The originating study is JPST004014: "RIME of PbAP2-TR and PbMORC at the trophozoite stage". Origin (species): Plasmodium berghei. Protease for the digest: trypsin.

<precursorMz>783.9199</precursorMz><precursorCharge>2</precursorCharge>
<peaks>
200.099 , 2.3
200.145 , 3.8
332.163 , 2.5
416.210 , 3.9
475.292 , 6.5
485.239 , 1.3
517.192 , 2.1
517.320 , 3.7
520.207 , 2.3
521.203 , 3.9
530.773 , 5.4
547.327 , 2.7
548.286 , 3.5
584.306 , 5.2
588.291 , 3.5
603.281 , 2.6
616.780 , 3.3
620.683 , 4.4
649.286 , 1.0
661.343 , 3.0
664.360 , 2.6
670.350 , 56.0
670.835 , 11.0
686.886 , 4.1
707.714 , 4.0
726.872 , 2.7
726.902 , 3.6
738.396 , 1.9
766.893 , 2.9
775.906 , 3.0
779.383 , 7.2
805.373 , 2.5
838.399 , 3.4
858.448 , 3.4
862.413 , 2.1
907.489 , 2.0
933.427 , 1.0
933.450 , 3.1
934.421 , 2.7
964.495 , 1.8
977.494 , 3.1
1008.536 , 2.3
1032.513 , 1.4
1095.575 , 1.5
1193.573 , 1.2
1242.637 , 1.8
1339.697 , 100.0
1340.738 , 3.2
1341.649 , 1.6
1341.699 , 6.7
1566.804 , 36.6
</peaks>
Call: NIPFSTKDEQFLK (99%)
Chemical formula: C72H111N17O22 | Precursor mass error: +10.4 ppm | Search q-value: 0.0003 | Taxon: Plasmodium berghei | Observed mass: 1565.825 Da
Identified fragments:
<peaks>
200.099 , 2.3 ?
200.145 , 3.8 ?
332.163 , 2.5 internal PFS
416.210 , 3.9 ?
475.292 , 6.5 ?
485.239 , 1.3 ?
517.192 , 2.1 ?
517.320 , 3.7 ?
520.207 , 2.3 internal DEQF
521.203 , 3.9 ?
530.773 , 5.4 ?
547.327 , 2.7 ?
548.286 , 3.5 y9²⁺
584.306 , 5.2 ?
588.291 , 3.5 ?
603.281 , 2.6 ?
616.780 , 3.3 ?
620.683 , 4.4 ?
649.286 , 1.0 ?
661.343 , 3.0 y11-H2O²⁺
664.360 , 2.6 y5
670.350 , 56.0 y11²⁺
670.835 , 11.0 ?
686.886 , 4.1 ?
707.714 , 4.0 ?
726.872 , 2.7 ?
726.902 , 3.6 y12²⁺
738.396 , 1.9 ?
766.893 , 2.9 ?
775.906 , 3.0 ?
779.383 , 7.2 y6
805.373 , 2.5 ?
838.399 , 3.4 ?
858.448 , 3.4 ?
862.413 , 2.1 ?
907.489 , 2.0 y7
933.427 , 1.0 ?
933.450 , 3.1 ?
934.421 , 2.7 ?
964.495 , 1.8 ?
977.494 , 3.1 ?
1008.536 , 2.3 y8
1032.513 , 1.4 b9
1095.575 , 1.5 y9
1193.573 , 1.2 ?
1242.637 , 1.8 y10
1339.697 , 100.0 y11
1340.738 , 3.2 ?
1341.649 , 1.6 ?
1341.699 , 6.7 ?
1566.804 , 36.6 ?
</peaks>